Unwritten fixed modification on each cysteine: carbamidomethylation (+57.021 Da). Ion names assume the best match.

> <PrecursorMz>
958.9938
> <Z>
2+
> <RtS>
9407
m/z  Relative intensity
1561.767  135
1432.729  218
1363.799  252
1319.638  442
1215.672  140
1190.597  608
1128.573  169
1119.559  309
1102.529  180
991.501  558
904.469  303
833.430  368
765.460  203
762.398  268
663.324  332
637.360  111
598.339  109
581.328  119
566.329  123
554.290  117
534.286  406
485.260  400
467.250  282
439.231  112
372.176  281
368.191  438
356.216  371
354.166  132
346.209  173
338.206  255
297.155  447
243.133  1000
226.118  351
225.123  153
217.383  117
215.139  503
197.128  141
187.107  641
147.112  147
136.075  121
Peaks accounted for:
147.112: y1
346.209: y4
534.286: y6
663.324: y7
762.398: y8
833.430: y9
904.469: y10
991.501: y11
1119.559: y12
1190.597: y13
1319.638: y14
1432.729: y15
1561.767: y16
243.133: b2
356.216: b3
485.260: b4
598.339: b5
1102.529: y12-NH3
225.123: b2-H2O
338.206: b3-H2O
467.250: b4-H2O
215.139: a2
354.166: internal ELE-H2O
372.176: internal ELE
Putative peptide: ELLELEAQSAAVESTGAAK 0.99
PTMs: none
Monoisotopic mass: 1915.9739 Da
Mass error: -0.4 ppm
Intensity explained: 69%
Backbone bonds with an ion: 14 of 18
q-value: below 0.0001
Protein match: Major vault protein (mvp, Q6P3L0)
Species: Danio rerio
Observed mass: 1915.973 Da

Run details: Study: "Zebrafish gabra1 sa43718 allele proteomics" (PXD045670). Sample species: Danio rerio. Conditions of this sample: material: whole brain homogenate. Digestion enzyme: trypsin. The instrument in this experiment was Q Exactive.